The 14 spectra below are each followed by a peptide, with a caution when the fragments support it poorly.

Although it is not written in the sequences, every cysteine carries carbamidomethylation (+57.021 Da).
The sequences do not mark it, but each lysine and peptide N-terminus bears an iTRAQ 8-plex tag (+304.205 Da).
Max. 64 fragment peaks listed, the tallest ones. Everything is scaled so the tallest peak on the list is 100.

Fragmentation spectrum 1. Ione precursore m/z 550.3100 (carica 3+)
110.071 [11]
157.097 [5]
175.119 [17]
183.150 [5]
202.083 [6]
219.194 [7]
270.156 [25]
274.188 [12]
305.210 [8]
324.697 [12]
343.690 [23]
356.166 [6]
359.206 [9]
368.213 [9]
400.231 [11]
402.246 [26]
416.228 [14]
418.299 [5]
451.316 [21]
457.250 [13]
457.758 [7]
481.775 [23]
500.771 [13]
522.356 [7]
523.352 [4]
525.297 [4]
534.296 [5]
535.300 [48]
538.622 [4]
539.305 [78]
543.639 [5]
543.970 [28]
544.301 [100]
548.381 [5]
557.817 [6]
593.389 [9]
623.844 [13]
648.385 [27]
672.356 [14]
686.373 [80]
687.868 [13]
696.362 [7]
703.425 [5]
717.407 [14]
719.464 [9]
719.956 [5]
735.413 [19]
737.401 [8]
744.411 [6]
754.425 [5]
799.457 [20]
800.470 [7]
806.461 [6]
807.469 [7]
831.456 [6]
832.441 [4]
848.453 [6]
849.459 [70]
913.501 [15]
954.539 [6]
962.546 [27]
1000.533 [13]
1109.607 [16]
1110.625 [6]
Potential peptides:
* TELSNLFHQVR as its M+1 isotope (confidence 0.99)
Explained intensity: 75%
Annotated peaks: [(175.12, "y1+"), (274.19, "y2+"), (402.25, "y3+"), (539.31, "y4+"), (270.16, "y4++"), (686.37, "y5+"), (343.69, "y5++"), (799.46, "y6+"), (400.23, "y6++"), (913.50, "y7+"), (457.25, "y7++"), (1000.53, "y8+"), (500.77, "y8++"), (535.30, "b2+"), (648.39, "b3+"), (735.41, "b4+"), (849.46, "b5+"), (962.55, "b6+"), (1109.61, "b7+"), (623.84, "b8++"), (687.87, "b9++"), (737.40, "b10++"), (717.41, "b4-H2O+"), (831.46, "b5-H2O+"), (832.44, "b5-NH3+"), (543.97, "parent-H2O+++"), (544.30, "parent-NH3+++"), (202.08, "int. SN"), (110.07, "imm(H)"), (305.21, "cleaved tag")]

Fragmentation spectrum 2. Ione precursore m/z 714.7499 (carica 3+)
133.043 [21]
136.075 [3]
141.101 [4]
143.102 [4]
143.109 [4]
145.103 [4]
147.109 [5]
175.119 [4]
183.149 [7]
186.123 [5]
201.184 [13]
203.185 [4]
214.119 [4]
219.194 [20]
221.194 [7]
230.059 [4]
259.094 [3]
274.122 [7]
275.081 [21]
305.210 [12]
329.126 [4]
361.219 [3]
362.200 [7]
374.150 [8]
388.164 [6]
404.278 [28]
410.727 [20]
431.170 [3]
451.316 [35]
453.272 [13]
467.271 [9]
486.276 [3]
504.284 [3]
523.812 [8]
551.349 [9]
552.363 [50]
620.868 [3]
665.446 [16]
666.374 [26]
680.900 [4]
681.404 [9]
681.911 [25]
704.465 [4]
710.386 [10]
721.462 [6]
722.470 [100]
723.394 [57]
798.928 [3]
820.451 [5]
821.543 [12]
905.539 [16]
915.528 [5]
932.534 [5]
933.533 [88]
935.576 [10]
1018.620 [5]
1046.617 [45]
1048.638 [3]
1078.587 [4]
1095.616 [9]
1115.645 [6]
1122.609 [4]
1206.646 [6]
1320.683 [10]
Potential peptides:
* VFDGPIICNVGLTK as its M+1 isotope (confidence 0.99)
Explained intensity: 73%
Annotated peaks: [(451.32, "y1+"), (552.36, "y2+"), (665.45, "y3+"), (722.47, "y4+"), (821.54, "y5+"), (935.58, "y6+"), (1095.62, "y7+"), (404.28, "b1+"), (551.35, "b2+"), (666.37, "b3+"), (723.39, "b4+"), (820.45, "b5+"), (933.53, "b6+"), (1046.62, "b7+"), (1206.65, "b8+"), (1320.68, "b9+"), (704.47, "y4-H2O+"), (1078.59, "y7-NH3+"), (915.53, "b6-H2O+"), (905.54, "a6+"), (1018.62, "a7+"), (186.12, "int. NV-CO"), (214.12, "int. NV"), (274.12, "int. IC"), (275.08, "int. CN"), (374.15, "int. CNV"), (388.16, "int. ICN"), (431.17, "int. CNVG"), (133.04, "imm(C(cam))"), (305.21, "cleaved tag")]

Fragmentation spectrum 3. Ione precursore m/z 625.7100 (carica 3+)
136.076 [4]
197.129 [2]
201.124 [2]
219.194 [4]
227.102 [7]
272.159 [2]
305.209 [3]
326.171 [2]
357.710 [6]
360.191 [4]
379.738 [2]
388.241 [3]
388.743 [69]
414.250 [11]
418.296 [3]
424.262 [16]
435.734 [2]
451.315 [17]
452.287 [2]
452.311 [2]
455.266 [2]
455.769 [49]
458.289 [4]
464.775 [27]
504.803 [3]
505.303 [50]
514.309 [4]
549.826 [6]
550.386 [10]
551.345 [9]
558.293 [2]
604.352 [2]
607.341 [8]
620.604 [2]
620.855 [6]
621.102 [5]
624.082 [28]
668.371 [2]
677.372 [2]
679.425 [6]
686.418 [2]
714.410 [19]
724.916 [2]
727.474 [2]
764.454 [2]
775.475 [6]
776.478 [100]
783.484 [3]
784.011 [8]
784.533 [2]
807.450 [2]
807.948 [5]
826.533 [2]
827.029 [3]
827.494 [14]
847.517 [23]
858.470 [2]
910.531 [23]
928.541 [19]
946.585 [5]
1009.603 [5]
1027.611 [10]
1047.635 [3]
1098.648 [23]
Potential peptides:
* FVYITVAPEVK as its M+1 isotope (confidence 0.99)
Explained intensity: 59%
Annotated peaks: [(451.32, "y1+"), (550.39, "y2+"), (679.43, "y3+"), (776.48, "y4+"), (388.74, "y4++"), (847.52, "y5+"), (424.26, "y5++"), (946.59, "y6+"), (1047.64, "y7+"), (551.35, "b2+"), (714.41, "b3+"), (827.49, "b4+"), (928.54, "b5+"), (1027.61, "b6+"), (1098.65, "b7+"), (379.74, "y4-H2O++"), (910.53, "b5-H2O+"), (1009.60, "b6-H2O+"), (686.42, "a3+"), (201.12, "int. TV"), (227.10, "int. PE"), (272.16, "int. TVA"), (326.17, "int. PEV"), (136.08, "imm(Y)"), (305.21, "cleaved tag")]

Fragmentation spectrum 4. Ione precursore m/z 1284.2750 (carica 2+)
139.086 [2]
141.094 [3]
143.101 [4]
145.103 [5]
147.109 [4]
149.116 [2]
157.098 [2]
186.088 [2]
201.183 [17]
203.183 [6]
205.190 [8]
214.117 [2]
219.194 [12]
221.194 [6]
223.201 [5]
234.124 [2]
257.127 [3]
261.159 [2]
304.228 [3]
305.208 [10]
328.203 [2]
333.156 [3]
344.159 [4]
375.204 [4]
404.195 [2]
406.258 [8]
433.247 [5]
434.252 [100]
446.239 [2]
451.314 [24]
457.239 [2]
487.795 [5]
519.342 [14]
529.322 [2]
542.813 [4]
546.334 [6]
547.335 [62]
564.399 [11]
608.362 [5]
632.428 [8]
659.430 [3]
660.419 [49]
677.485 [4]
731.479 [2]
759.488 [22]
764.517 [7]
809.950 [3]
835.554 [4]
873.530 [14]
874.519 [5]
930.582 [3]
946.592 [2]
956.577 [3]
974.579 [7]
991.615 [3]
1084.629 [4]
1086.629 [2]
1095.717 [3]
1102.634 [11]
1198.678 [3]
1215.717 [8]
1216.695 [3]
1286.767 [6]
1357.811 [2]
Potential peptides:
* EIIVNTQLAANFLASLLK as its M+1 isotope (confidence 0.95)
Explained intensity: 71%
Annotated peaks: [(451.31, "y1+"), (564.40, "y2+"), (677.49, "y3+"), (764.52, "y4+"), (835.55, "y5+"), (1095.72, "y7+"), (434.25, "b1+"), (547.34, "b2+"), (660.42, "b3+"), (759.49, "b4+"), (873.53, "b5+"), (974.58, "b6+"), (1102.63, "b7+"), (1215.72, "b8+"), (1286.77, "b9+"), (1357.81, "b10+"), (529.32, "b2-H2O+"), (956.58, "b6-H2O+"), (1084.63, "b7-H2O+"), (1198.68, "b8-NH3+"), (406.26, "a1+"), (519.34, "a2+"), (632.43, "a3+"), (186.09, "int. AN"), (214.12, "int. VN"), (261.16, "int. FL"), (333.16, "int. ANF"), (446.24, "int. ANFL"), (457.24, "int. NTQL")]

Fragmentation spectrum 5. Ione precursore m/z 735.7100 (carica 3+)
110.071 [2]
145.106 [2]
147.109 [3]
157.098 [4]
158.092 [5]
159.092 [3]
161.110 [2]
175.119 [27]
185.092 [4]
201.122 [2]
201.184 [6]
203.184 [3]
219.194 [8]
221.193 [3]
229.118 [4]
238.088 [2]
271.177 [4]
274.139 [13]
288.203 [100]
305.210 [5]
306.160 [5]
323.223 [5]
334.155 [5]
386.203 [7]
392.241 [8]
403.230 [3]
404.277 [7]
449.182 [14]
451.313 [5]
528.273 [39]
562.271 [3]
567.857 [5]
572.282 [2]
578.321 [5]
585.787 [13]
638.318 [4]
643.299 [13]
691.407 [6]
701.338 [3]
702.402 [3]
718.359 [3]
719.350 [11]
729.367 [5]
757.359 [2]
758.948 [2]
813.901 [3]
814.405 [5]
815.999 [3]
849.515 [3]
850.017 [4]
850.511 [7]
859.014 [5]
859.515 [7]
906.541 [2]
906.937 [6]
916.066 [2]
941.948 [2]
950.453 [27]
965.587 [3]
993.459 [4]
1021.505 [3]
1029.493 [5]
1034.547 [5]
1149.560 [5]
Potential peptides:
* SWLLDDDGGFRNTFTR as its M+1 isotope (confidence 0.99)
Explained intensity: 33%
Annotated peaks: [(175.12, "y1+"), (638.32, "y5+"), (528.27, "y9++"), (585.79, "y10++"), (643.30, "y11++"), (757.36, "y13++"), (813.90, "y14++"), (906.94, "y15++"), (392.24, "b1+"), (578.32, "b2+"), (691.41, "b3+"), (1034.55, "b6+"), (1149.56, "b7+"), (158.09, "y1-NH3+"), (729.37, "parent-H2O+++"), (159.09, "imm(W)"), (305.21, "cleaved tag"), (814.41, "y14++ 13C")]

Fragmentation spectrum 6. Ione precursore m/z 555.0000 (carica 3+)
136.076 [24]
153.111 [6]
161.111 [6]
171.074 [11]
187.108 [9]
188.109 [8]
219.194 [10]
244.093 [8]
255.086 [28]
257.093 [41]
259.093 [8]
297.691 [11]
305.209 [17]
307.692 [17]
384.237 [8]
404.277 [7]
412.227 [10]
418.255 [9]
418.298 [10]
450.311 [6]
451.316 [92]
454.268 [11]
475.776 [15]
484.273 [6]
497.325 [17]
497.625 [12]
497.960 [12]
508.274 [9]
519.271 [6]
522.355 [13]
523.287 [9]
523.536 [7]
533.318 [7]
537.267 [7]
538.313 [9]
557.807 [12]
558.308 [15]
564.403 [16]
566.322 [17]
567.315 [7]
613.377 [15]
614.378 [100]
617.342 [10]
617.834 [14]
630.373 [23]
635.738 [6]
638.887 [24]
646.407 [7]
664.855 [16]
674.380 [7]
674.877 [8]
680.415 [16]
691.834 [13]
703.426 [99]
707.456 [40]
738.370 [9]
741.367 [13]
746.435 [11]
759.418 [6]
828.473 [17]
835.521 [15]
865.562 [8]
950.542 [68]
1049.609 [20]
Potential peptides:
* LNFRP[+15.9949]TYK (confidence 0.35)
Annotated peaks: [(451.32, "y1+"), (614.38, "y2+"), (307.69, "y2++"), (828.47, "y4+"), (566.32, "y6++"), (418.30, "b1+"), (835.52, "b4+"), (418.26, "b4++"), (1049.61, "b6+"), (484.27, "y5-NH3++"), (557.81, "y6-NH3++"), (136.08, "imm(Y)"), (305.21, "cleaved tag"), (558.31, "y6-NH3++ 13C")]

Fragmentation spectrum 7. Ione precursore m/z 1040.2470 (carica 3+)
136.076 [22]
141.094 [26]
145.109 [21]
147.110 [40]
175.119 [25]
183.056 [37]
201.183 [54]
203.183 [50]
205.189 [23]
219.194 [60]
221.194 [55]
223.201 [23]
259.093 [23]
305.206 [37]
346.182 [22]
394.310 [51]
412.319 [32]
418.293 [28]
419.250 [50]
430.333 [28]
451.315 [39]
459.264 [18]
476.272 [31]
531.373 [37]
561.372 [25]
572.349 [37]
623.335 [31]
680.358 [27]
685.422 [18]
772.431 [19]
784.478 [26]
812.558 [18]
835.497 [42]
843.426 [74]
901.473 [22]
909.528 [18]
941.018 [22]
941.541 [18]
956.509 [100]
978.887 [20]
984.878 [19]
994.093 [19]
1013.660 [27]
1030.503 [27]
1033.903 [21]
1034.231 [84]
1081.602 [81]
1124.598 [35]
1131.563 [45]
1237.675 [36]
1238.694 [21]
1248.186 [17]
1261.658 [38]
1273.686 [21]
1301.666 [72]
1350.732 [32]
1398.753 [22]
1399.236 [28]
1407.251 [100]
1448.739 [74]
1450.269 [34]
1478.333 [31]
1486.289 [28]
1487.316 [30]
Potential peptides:
* NGFGYLPALKFGLTEEAEIINGR as its M+1 isotope (confidence 0.99)
Explained intensity: 48%
Annotated peaks: [(175.12, "y1+"), (346.18, "y3+"), (459.26, "y4+"), (572.35, "y5+"), (772.43, "y7+"), (901.47, "y8+"), (1030.50, "y9+"), (1131.56, "y10+"), (1301.67, "y12+"), (1448.74, "y13+"), (941.02, "y14++"), (1081.60, "y17++"), (1248.19, "y20++"), (419.25, "b1+"), (476.27, "b2+"), (623.34, "b3+"), (680.36, "b4+"), (843.43, "b5+"), (956.51, "b6+"), (1124.60, "b8+"), (1237.68, "b9+"), (835.50, "b10++"), (994.09, "b13++"), (1273.69, "b18++"), (1033.90, "parent-H2O+++"), (1034.23, "parent-NH3+++"), (259.09, "int. EE"), (136.08, "imm(Y)")]

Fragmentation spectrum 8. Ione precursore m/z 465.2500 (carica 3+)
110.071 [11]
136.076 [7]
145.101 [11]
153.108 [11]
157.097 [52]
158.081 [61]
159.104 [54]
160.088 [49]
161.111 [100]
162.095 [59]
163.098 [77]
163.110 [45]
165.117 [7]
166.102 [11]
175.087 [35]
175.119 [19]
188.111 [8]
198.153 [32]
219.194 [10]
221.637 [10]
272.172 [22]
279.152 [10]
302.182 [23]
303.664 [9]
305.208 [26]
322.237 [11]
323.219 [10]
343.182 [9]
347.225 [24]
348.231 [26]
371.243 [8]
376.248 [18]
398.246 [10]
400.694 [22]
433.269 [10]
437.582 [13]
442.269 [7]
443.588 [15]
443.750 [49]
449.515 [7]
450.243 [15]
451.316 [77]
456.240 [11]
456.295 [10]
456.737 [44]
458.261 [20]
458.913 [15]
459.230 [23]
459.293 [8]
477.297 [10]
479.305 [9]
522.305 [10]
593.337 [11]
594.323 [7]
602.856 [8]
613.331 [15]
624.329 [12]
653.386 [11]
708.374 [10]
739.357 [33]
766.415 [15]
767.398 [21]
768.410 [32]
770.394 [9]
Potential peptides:
* HDQDAFTVR as its M+1 isotope (confidence 0.50)
Annotated peaks: [(175.12, "y1+"), (522.31, "y4+"), (593.34, "y5+"), (708.37, "y6+"), (442.27, "b1+"), (221.64, "b1++"), (279.15, "b2++"), (343.18, "b3++"), (400.69, "b4++"), (458.91, "parent-H2O+++"), (459.23, "parent-NH3+++"), (110.07, "imm(H)")]

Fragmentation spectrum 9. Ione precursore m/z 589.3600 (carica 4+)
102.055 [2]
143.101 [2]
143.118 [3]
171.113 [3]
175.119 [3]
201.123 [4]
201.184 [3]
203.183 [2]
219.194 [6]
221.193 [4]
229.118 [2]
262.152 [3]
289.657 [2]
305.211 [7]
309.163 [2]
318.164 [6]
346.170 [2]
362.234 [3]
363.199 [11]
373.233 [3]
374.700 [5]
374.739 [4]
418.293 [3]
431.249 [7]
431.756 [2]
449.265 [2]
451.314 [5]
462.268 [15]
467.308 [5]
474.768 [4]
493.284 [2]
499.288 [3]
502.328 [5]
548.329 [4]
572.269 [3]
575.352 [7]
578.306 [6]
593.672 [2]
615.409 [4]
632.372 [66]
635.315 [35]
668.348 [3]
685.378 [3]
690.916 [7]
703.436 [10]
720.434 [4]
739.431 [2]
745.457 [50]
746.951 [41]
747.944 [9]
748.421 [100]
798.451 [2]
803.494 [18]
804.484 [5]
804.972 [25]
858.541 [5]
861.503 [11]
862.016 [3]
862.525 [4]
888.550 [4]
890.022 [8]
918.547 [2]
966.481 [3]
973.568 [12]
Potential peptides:
* GSEGLISKDIIGLVTSR as its M+1 isotope (confidence 0.99)
Explained intensity: 75%
Annotated peaks: [(175.12, "y1+"), (262.15, "y2+"), (363.20, "y3+"), (462.27, "y4+"), (575.35, "y5+"), (632.37, "y6+"), (745.46, "y7+"), (373.23, "y7++"), (858.54, "y8+"), (973.57, "y9+"), (703.44, "y10++"), (746.95, "y11++"), (803.49, "y12++"), (888.55, "y14++"), (362.23, "b1+"), (449.27, "b2+"), (578.31, "b3+"), (748.42, "b5+"), (861.50, "b6+"), (690.92, "b8++"), (804.97, "b10++"), (890.02, "b12++"), (346.17, "y3-NH3+"), (431.25, "b2-H2O+"), (739.43, "b9-H2O++"), (143.12, "int. GL-CO"), (171.11, "int. GL"), (201.12, "int. IS"), (229.12, "int. DI"), (102.06, "imm(E)"), (305.21, "cleaved tag")]

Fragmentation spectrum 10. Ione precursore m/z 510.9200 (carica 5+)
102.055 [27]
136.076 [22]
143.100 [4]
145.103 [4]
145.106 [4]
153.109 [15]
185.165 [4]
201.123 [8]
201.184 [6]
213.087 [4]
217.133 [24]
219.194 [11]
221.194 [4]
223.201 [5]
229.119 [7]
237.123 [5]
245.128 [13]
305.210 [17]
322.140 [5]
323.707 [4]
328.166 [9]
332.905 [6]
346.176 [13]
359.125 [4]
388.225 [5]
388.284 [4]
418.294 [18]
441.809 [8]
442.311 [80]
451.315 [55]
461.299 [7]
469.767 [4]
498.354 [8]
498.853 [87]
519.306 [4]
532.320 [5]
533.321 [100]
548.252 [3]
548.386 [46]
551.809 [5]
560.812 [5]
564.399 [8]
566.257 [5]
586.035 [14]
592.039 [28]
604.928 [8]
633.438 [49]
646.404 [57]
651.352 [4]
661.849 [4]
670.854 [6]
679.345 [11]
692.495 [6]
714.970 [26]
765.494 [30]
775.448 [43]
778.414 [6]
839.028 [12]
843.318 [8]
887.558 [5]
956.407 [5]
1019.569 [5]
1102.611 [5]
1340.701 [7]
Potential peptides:
* LDIEPFTYGLVLKK as its M+2 isotope (confidence 0.99)
Explained intensity: 81%
Annotated peaks: [(451.32, "y1+"), (442.31, "y2++"), (498.85, "y3++"), (332.91, "y3+++"), (548.39, "y4++"), (604.93, "y5++"), (633.44, "y6++"), (714.97, "y7++"), (765.49, "y8++"), (839.03, "y9++"), (887.56, "y10++"), (592.04, "y10+++"), (418.29, "b1+"), (533.32, "b2+"), (646.40, "b3+"), (775.45, "b4+"), (1019.57, "b6+"), (1340.70, "b9+"), (1102.61, "b7-H2O+"), (201.12, "int. DI-CO"), (217.13, "int. PF-CO"), (229.12, "int. DI"), (245.13, "int. PF"), (322.14, "int. TYG"), (328.17, "int. PFT-H2O"), (346.18, "int. PFT"), (566.26, "int. PFTYG"), (679.35, "int. PFTYGL"), (102.06, "imm(E)"), (136.08, "imm(Y)"), (305.21, "cleaved tag")]

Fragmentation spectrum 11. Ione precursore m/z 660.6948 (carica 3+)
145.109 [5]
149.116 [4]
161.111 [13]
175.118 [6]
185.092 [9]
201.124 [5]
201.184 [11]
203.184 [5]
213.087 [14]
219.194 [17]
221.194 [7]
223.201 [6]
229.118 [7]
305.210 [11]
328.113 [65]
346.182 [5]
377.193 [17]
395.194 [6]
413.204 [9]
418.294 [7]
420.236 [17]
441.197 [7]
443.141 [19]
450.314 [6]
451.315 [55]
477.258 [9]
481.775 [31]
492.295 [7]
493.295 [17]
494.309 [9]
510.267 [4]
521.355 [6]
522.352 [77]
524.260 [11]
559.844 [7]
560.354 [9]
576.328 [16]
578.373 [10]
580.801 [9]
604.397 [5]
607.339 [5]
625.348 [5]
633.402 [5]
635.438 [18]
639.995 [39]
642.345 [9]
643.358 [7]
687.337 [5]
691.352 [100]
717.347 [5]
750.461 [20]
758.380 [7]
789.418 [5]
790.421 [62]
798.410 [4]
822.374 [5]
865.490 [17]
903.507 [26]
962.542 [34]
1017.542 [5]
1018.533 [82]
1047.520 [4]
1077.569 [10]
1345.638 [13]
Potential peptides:
* DGVN[+0.9840]VLDPDDLAK (confidence 0.99)
Precursor mass error: -2.4 ppm
Explained intensity: 69%
Annotated peaks: [(451.32, "y1+"), (522.35, "y2+"), (635.44, "y3+"), (750.46, "y4+"), (865.49, "y5+"), (962.54, "y6+"), (481.78, "y6++"), (1077.57, "y7+"), (420.24, "b1+"), (477.26, "b2+"), (576.33, "b3+"), (691.35, "b4+"), (790.42, "b5+"), (903.51, "b6+"), (1018.53, "b7+"), (1345.64, "b10+"), (185.09, "int. DP-CO"), (201.12, "int. LD-CO"), (213.09, "int. DP"), (229.12, "int. LD"), (328.11, "int. DPD"), (441.20, "int. LDPD"), (443.14, "int. DPDD"), (305.21, "cleaved tag")]

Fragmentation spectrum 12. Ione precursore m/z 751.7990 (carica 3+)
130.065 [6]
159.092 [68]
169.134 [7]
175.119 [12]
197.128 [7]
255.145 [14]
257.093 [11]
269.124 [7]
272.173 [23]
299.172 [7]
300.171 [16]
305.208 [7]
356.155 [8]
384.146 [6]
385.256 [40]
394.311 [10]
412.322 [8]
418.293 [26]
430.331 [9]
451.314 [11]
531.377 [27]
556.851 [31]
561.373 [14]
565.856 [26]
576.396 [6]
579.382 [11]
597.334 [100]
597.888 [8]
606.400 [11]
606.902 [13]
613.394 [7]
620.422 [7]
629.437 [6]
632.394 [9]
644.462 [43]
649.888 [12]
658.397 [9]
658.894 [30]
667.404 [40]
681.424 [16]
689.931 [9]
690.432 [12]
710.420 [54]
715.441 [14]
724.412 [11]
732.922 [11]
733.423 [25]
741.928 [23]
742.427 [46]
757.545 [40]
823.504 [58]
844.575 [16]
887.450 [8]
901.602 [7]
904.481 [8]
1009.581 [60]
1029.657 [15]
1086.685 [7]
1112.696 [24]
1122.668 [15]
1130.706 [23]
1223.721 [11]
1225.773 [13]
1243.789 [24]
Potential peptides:
* LLLLSGQTLWLLPDLPR as its M+1 isotope (confidence 0.99)
Explained intensity: 58%
Annotated peaks: [(175.12, "y1+"), (272.17, "y2+"), (385.26, "y3+"), (597.33, "y5+"), (299.17, "y5++"), (710.42, "y6+"), (823.50, "y7+"), (1009.58, "y8+"), (1122.67, "y9+"), (1223.72, "y10+"), (418.29, "b1+"), (531.38, "b2+"), (644.46, "b3+"), (757.55, "b4+"), (844.58, "b5+"), (901.60, "b6+"), (1029.66, "b7+"), (1130.71, "b8+"), (1243.79, "b9+"), (255.15, "y2-NH3+"), (1112.70, "b8-H2O+"), (1225.77, "b9-H2O+"), (300.17, "int. LW"), (159.09, "imm(W)")]

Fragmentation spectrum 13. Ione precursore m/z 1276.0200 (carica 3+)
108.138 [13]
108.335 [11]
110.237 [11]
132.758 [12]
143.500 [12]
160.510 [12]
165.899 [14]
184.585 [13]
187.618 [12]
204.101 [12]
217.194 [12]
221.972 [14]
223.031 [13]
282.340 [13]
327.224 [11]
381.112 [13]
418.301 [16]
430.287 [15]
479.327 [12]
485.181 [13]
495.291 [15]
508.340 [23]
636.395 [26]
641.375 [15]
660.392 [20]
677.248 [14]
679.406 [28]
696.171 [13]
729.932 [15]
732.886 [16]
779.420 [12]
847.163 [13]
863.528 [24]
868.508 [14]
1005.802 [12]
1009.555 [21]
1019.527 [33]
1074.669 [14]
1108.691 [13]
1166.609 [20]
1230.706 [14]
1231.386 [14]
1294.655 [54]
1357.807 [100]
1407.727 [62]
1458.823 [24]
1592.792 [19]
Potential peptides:
* INQETEFQIGQVLNVDSFTPGQLVNIQGK as its M+1 isotope (confidence 0.50)
* INQETEFQIGQVLN[+0.9840]VDSFTPGQLVNIQGK (confidence 0.35)
A deamidated peptide is hard to tell from a heavier isotope of the unmodified one.
Annotated peaks (best match): [(508.34, "y2+"), (636.40, "y3+"), (863.53, "y5+"), (1357.81, "y10+"), (679.41, "y10++"), (729.93, "y11++"), (418.30, "b1+"), (660.39, "b3+"), (1019.53, "b6+"), (1166.61, "b7+"), (1294.66, "b8+"), (1407.73, "b9+"), (1592.79, "b11+"), (495.29, "int. PGQLV")]

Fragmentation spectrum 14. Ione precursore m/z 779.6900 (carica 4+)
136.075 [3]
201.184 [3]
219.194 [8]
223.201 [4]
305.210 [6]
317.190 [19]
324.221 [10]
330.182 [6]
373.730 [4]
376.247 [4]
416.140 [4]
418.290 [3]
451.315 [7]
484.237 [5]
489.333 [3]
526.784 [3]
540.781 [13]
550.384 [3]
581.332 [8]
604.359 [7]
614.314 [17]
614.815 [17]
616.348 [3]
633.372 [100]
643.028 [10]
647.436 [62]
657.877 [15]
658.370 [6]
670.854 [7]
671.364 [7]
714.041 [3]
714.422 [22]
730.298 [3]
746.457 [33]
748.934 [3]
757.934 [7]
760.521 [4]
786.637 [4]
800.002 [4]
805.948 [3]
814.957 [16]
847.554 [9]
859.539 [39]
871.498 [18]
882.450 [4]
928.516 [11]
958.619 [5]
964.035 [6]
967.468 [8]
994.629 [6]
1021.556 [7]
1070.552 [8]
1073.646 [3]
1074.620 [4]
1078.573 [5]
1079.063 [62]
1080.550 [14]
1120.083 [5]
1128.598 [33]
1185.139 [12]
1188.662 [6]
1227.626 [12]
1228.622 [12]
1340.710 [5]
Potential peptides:
* ALDYDKLSNLNADDVLLPTFLR as its M+1 isotope (confidence 0.99)
Explained intensity: 62%
Annotated peaks: [(633.37, "y5+"), (317.19, "y5++"), (746.46, "y6+"), (373.73, "y6++"), (859.54, "y7+"), (958.62, "y8+"), (1073.65, "y9+"), (1188.66, "y10+"), (376.25, "b1+"), (489.33, "b2+"), (604.36, "b3+"), (882.45, "b5+"), (657.88, "b6++"), (714.42, "b7++"), (757.93, "b8++"), (814.96, "b9++"), (871.50, "b10++"), (928.52, "b11++"), (964.04, "b12++"), (1021.56, "b13++"), (1079.06, "b14++"), (1128.60, "b15++"), (1185.14, "b16++"), (616.35, "y5-NH3+"), (748.93, "b8-H2O++"), (805.95, "b9-H2O++"), (1070.55, "b14-NH3++"), (1120.08, "b15-NH3++"), (416.14, "int. NADD"), (136.08, "imm(Y)"), (305.21, "cleaved tag")]

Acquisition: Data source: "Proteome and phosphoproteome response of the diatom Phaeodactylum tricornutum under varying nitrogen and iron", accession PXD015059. Derived from Phaeodactylum tricornutum. Proteins were cut into peptides with trypsin. The instrument in this experiment was LTQ Orbitrap Velos.